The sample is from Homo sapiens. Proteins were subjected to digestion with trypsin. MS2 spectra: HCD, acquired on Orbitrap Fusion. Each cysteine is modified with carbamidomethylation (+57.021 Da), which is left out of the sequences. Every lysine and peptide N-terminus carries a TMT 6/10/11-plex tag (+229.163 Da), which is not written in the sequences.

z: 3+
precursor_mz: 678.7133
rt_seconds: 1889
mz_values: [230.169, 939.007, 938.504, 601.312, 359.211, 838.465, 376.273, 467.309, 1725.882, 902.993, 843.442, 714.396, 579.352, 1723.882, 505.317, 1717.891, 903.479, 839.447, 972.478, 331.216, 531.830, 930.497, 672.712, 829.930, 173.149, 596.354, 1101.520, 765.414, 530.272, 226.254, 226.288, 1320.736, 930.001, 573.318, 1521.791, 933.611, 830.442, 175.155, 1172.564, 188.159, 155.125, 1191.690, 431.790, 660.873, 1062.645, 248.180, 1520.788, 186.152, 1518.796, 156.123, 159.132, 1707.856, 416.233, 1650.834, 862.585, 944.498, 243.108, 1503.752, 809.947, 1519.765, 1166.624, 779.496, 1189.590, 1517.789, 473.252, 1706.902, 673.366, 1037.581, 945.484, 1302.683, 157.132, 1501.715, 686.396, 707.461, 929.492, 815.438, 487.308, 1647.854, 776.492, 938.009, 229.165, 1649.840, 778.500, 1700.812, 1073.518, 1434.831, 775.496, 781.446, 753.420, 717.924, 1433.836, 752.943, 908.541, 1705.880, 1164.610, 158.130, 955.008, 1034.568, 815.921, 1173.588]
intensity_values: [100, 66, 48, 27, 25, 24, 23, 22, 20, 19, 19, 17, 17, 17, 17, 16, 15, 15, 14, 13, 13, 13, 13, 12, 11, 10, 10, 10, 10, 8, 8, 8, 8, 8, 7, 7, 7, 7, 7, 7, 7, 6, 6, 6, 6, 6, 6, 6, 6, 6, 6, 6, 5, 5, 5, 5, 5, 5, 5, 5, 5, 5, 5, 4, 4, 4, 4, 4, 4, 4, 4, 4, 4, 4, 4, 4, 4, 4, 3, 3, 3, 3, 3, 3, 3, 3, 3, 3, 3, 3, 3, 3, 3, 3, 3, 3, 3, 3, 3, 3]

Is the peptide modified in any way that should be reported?
Nope.

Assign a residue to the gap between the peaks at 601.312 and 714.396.
A residue mass of 113.084, that of leucine or isoleucine (L/I), matches the observed gap of 113.084.

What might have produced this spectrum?
EGGGAIEEEAKEK (0.99)

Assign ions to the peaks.
230.17 is tag ion | 243.11 is internal GGGA | 331.22 is a1 | 359.21 is b1 | 376.27 is y1 | 416.23 is b2 | 431.79 is y3^2+ | 467.31 is y4^2+ | 473.25 is b3 | 487.31 is y2-H2O | 505.32 is y2 | 530.27 is b4 | 531.83 is y5^2+ | 573.32 is a5 | 596.35 is y6^2+ | 601.31 is b5 | 660.87 is y7^2+ | 672.71 is precursor-H2O^3+ | 714.40 is b6 | 752.94 is y9^2+ | 765.41 is b11^2+ | 781.45 is y10^2+ | 809.95 is y11^2+ | 815.44 is a7 | 829.93 is b12^2+ | 838.47 is y12^2+ | 843.44 is b7 | 862.59 is y3 | 933.61 is y4 | 972.48 is b8 | 1062.65 is y5 | 1101.52 is b9 | 1172.56 is b10 | 1191.69 is y6 | 1320.74 is y7 | 1433.84 is y8 | 1434.83 is y8 isotope

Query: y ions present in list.
y1, y2, y3, y4, y5, y6, y7, y8, y9, y10, y11 and y12.

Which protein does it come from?
SWI/SNF complex subunit SMARCC2 (SMARCC2, Q8TAQ2), residues 777 to 789.